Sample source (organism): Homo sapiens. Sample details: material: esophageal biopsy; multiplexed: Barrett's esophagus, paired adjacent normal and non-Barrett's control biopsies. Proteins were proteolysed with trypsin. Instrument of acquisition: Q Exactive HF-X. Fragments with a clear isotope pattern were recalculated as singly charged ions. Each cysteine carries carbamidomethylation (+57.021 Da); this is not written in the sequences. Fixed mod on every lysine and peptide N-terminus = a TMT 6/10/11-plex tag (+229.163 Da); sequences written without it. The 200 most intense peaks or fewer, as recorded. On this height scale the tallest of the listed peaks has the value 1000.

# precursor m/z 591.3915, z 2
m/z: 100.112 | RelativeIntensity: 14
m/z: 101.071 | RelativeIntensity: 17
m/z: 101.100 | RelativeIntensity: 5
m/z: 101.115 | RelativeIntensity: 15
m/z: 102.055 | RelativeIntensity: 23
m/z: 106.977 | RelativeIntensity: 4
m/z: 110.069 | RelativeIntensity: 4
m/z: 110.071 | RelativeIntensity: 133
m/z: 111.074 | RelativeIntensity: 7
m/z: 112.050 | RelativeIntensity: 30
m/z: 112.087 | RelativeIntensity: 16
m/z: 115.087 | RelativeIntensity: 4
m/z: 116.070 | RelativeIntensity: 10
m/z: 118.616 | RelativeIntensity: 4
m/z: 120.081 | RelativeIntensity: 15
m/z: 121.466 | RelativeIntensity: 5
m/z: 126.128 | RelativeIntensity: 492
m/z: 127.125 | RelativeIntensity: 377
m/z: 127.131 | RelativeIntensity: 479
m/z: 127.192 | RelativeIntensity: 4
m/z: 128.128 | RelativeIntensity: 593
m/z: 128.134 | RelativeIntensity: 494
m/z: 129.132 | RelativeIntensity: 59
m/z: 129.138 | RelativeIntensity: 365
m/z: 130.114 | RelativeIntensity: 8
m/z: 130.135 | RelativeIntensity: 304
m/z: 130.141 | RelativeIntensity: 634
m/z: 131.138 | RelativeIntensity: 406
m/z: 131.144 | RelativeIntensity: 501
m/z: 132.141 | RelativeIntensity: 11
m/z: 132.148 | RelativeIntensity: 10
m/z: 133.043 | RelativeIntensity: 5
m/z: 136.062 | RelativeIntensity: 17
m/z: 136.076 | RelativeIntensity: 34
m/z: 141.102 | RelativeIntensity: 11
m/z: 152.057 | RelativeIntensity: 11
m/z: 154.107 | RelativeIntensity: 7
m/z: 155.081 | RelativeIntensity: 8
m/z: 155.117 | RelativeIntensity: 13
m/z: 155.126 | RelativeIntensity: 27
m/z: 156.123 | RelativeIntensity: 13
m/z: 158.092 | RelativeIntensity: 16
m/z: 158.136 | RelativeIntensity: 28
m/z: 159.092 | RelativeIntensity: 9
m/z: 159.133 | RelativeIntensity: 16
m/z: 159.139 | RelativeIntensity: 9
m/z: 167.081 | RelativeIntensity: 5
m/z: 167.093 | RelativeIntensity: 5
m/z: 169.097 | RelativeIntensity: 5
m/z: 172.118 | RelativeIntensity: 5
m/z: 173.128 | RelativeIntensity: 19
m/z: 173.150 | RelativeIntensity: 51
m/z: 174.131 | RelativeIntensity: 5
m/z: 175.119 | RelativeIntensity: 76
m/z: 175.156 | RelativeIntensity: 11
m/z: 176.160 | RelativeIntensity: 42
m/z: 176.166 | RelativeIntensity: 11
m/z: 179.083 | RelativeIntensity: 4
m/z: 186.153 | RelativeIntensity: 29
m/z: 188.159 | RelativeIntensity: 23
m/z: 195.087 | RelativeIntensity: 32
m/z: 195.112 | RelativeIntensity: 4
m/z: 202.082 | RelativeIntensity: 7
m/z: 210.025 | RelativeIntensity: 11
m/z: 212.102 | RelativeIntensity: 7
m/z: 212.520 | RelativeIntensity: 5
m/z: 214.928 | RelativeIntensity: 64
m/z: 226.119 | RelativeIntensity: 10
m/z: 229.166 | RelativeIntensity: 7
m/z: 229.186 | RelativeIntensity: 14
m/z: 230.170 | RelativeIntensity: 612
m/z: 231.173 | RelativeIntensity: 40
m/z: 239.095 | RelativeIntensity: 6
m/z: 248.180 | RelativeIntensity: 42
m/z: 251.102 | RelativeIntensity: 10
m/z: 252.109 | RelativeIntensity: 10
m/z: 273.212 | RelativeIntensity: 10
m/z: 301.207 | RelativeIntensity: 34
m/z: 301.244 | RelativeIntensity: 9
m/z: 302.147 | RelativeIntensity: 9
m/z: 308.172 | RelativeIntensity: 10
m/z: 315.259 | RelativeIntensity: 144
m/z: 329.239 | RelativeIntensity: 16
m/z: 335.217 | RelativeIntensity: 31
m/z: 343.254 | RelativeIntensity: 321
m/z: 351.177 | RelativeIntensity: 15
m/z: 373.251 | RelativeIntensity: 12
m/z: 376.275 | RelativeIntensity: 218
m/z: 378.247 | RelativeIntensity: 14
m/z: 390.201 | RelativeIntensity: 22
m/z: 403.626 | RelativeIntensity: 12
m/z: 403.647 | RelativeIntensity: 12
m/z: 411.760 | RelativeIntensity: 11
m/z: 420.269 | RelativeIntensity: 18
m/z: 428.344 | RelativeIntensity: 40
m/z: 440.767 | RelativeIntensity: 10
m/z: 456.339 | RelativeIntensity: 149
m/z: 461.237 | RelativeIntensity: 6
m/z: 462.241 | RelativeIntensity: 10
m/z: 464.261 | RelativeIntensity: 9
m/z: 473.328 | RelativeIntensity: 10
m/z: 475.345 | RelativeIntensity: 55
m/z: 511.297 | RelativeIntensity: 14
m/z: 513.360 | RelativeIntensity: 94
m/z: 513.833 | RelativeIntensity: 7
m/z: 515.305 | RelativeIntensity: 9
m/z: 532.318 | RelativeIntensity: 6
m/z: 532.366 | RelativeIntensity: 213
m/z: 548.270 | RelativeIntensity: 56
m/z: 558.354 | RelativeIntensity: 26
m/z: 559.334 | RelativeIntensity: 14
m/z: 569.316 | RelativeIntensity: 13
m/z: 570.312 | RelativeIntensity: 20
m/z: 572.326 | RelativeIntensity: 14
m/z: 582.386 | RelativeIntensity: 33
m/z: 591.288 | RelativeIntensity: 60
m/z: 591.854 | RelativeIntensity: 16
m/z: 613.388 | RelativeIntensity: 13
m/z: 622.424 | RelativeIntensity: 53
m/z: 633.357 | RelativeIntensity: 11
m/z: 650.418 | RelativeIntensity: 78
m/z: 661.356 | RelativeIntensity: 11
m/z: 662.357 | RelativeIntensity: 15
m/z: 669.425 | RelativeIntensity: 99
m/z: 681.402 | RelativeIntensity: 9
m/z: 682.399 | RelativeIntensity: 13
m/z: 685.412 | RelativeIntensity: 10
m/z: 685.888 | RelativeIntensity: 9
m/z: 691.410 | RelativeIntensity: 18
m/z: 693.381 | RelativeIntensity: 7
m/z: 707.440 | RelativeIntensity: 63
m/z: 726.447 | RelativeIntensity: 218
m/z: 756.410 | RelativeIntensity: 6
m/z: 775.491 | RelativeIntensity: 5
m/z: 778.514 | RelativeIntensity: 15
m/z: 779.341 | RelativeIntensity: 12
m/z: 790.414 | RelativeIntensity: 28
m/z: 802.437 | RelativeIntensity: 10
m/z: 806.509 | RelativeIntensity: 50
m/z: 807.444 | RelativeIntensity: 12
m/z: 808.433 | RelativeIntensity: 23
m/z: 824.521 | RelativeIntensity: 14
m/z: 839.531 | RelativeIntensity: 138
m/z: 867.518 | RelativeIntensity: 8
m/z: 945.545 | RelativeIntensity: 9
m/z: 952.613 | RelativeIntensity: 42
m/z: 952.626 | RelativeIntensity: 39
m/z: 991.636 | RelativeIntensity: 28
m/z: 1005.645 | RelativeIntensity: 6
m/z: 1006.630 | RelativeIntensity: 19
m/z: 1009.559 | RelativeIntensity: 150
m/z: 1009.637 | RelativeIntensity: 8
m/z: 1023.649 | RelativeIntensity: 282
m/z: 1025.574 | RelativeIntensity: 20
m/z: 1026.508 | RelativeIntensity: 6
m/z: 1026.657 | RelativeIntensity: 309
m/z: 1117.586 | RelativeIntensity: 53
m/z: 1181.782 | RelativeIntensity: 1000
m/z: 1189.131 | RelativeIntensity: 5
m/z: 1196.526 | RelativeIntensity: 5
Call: LIGHGVK 98%
Chemical formula: C49[13C]8H98N12[15N]2O12
Precursor mass error: -1.1 ppm
Explained intensity: 77%
Bonds covered: 6 of 6
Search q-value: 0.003
Taxon: Homo sapiens
Residues whose order the peaks leave open: none
Peak annotations: 110.07 -> imm. H; 111.07 -> imm. H iso1; 126.13 -> reporter; 127.13 -> reporter; 127.13 -> reporter; 128.13 -> reporter; 128.13 -> reporter; 129.13 -> reporter; 129.14 -> reporter; 130.14 -> reporter; 130.14 -> reporter; 131.14 -> reporter; 131.14 -> reporter; 132.14 -> reporter iso1; 132.15 -> reporter iso1; 230.17 -> tag ion; 231.17 -> tag ion iso1; 252.11 -> internal GHG; 308.17 -> internal IGH; 315.26 -> a1; 335.22 -> y4(2+); 343.25 -> b1; 351.18 -> internal GHGV; 376.28 -> y1; 411.76 -> y6-NH3(2+); 420.27 -> y6(2+); 428.34 -> a2; 456.34 -> b2; 475.35 -> y2; 513.36 -> b3; 532.37 -> y3; 582.39 -> p-H2O(2+); 622.42 -> a4; 650.42 -> b4; 669.43 -> y4; 707.44 -> b5; 726.45 -> y5; 778.51 -> a6; 806.51 -> b6; 839.53 -> y6; 1181.78 -> p